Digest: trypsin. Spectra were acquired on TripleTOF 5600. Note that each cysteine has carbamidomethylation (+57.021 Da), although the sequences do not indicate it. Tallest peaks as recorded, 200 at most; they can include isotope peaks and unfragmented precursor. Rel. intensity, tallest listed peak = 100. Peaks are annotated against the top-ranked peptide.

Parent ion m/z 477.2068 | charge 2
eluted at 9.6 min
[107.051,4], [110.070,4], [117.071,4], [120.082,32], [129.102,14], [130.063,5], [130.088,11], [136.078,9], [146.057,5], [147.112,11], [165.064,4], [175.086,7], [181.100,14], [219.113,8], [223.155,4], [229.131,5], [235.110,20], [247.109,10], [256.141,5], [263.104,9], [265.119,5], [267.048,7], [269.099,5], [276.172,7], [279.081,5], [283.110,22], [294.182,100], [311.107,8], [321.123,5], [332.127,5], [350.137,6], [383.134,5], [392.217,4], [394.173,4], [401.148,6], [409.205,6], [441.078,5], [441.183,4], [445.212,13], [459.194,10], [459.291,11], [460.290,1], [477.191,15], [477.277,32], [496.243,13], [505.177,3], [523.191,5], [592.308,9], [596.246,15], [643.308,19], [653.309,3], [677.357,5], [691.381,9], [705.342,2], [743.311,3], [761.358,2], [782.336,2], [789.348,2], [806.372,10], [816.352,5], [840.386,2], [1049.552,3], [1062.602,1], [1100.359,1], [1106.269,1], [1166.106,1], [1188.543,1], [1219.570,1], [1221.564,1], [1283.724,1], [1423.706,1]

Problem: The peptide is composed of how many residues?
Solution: Residue count: 7.

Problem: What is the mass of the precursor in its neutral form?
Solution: Computed: 952.399 Da. Method: (m/z − 1.00728) × 2.

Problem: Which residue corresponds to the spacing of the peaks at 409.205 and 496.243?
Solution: The gap is 87.038, which matches serine (S), residue mass 87.032.

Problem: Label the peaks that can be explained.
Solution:
y1: 147.11
y2: 294.18
y3: 409.21
y4: 496.24
y5: 643.31
y6: 806.37
b2: 311.11
y1-H2O: 129.10
y1-NH3: 130.09
y2-H2O: 276.17
y6-NH3: 789.35
b2-CH4SO: 247.11
b3-CH4SO: 394.17
a2: 283.11
precursor-CH4SO++: 445.21
int(FS): 235.11
int(DF): 263.10
int(FSD): 350.14
imm F: 120.08
imm Y: 136.08

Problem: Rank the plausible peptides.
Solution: M(+15.99)YFSDFK
Match confidence: 99%

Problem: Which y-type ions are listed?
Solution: y1, y2, y3, y4, y5 and y6.

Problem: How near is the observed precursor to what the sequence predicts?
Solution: Theoretical m/z 477.2073; mass error -1.1 ppm.